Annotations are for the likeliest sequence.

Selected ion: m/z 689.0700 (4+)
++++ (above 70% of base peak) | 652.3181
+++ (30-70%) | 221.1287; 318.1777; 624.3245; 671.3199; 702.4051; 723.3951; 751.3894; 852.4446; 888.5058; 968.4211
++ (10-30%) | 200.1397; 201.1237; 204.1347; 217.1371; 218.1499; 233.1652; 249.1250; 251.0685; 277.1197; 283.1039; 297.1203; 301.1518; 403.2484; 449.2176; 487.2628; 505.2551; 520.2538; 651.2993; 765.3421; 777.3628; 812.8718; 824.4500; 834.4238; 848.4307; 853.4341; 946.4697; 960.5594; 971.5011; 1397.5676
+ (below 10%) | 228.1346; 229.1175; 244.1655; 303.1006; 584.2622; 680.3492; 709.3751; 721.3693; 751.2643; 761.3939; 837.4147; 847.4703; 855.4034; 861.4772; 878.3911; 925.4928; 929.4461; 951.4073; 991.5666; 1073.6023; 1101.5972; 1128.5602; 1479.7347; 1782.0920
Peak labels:
y2	204.1347
y3-NH3	301.1518
y3	318.1777
y4	449.2176
b5	505.2551
y5	520.2538
y11²⁺	584.2622
a6	624.3245
y6	651.2993
b6	652.3181
a7	723.3951
b7	751.3894
y15²⁺	812.8718
b8-H2O	834.4238
b8	852.4446
b10	1128.5602
y13	1397.5676
Rank 1: SRGFGFVTFENIDDAKDAMMAMNGK at M+1
Reliability: likely, 80%
Lower-ranked matches: SRGFGFVTFEN[+0.9840]IDDAKDAMMAMNGK [long shot, 10%]
Species: Homo sapiens

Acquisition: The sample is from Homo sapiens. Experimental condition: material: colon mucosa biopsy (sigmoid); clinical group: ulcerative colitis (non-inflamed tissue); method: nanoLC C18, Q Exactive Plus, positive DDA, label-free. Digestion of the proteins employed trypsin. Which fragmentation method? HCD.